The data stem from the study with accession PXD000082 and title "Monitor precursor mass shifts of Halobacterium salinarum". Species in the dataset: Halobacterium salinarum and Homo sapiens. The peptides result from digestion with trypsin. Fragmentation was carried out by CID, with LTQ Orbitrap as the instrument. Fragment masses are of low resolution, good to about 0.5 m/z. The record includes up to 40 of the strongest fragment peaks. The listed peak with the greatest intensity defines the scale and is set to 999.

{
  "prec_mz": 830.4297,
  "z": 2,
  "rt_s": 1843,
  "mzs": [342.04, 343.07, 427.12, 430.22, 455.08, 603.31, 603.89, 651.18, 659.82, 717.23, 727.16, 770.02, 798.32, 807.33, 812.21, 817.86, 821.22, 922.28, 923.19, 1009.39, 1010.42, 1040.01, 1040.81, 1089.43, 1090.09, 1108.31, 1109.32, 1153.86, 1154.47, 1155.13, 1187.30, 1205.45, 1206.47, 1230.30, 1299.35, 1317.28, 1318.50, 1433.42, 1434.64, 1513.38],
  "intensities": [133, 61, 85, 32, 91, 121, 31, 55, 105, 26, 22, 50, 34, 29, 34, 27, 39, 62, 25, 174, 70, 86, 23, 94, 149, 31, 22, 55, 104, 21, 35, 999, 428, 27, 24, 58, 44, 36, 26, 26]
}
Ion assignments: {"343.07": "y3", "430.22": "y4", "807.33": "y7", "922.28": "y8", "1009.39": "y9", "1108.31": "y10", "1205.45": "y11", "603.31": "y11^2", "659.82": "y12^2", "1433.42": "y13", "717.23": "y13^2", "342.04": "b3", "455.08": "b4", "651.18": "b6", "1230.30": "b11", "1299.35": "b12-H2O", "427.12": "a4", "821.22": "parent-H2O^2", "923.19": "y8 13C", "1010.42": "y9 13C", "1109.32": "y10 13C", "1206.47": "y11 13C"}
Likeliest peptide: LLDLPVSDEM[Oxidation]TSPVK
Confidence in the match: 99%
PTMs: oxidation on M10; Calculated monoisotopic mass: 1658.8437 Da; Precursor error: +0.7 ppm; Matched intensity: 74%; Bonds covered: 9 of 14; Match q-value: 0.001; Source protein: CBS domain protein (VNG_1663C, Q9HPF4); Protein positions: 197-211; Taxon: Halobacterium salinarum; Measured neutral mass: 1658.845 Da